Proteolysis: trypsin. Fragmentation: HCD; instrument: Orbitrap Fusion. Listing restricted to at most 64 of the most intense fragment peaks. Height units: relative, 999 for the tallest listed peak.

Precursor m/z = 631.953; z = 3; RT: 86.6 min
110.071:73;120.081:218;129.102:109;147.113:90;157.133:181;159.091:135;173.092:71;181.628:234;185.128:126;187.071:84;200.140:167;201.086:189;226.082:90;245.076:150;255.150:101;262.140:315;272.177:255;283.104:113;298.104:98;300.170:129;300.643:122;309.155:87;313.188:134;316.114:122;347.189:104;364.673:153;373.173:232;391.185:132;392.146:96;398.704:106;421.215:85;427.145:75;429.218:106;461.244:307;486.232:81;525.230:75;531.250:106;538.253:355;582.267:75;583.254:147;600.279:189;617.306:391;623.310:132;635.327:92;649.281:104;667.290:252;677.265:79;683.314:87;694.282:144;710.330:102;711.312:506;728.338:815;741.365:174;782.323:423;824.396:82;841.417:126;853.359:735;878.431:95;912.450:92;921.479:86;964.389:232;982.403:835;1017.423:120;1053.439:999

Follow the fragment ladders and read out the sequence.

The precursor appears at m/z 631.953 with charge 3+; its neutral mass is 1892.837 Da.

The y series is read from the C-terminus and starts from water plus a proton (19.018):
y1 147.113: +128.095 = K
y2 262.140: +115.027 = D
y3 391.185: +129.045 = E
y4 538.253: +147.068 = F
y5 667.290: +129.037 = E
y6 782.323: +115.033 = D
y7 853.359: +71.036 = A
y8 982.403: +129.044 = E
y9 1053.439: +71.036 = A
Final y -> MH+: 840.41 = residues not identified by this step

b series from the N-terminal end, starting value H+ (1.007):
b2 300.170: +299.163 = perhaps L/I + W (order unknown)
b3 429.218: +129.048 = E
b4 486.232: +57.014 = G
b5 600.279: +114.047 = N
b6 728.338: +128.059 = Q
b7 841.417: +113.079 = L/I
b8 912.450: +71.033 = A

Combined: (299.163 Da)EGNQLAEADEFEDK. These steps give only the mass of each gap. Mass does not tell L from I, so L stands for either.

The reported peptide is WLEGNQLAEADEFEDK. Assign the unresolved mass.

WL accounts for the 299.163 gap (calc. 299.163).
Calculated mass 1892.843 Da; observed 1892.837 Da.

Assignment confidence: 99%
Annotated peaks:
* 1053.439 = y9
* 982.403 = y8
* 728.338 = b6
* 853.359 = y7
* 711.312 = b6-NH3
* 782.323 = y6
* 538.253 = y4
* 262.140 = y2
* 272.177 = a2
* 667.290 = y5
* 964.389 = y8-H2O
* 373.173 = y3-H2O
* 120.081 = immonium F
* 201.086 = internal AE
* 600.279 = b5
* 157.133 = internal LA-CO
* 245.076 = internal DE
* 583.254 = b5-NH3
* 159.091 = immonium W
* 313.188 = internal QLA
* 391.185 = y3
* 300.170 = b2
* 185.128 = internal LA
* 841.417 = b7
* 316.114 = internal EAD
* 129.102 = y1-H2O
* 429.218 = b3
* 649.281 = y5-H2O
* 710.330 = b6-H2O
* 298.104 = internal EAD-H2O
* 392.146 = internal DEF
* 912.450 = b8
* 147.113 = y1
* 187.071 = internal EG
* 824.396 = b7-NH3
* 486.232 = b4
* 582.267 = b5-H2O
* 173.092 = internal AE-CO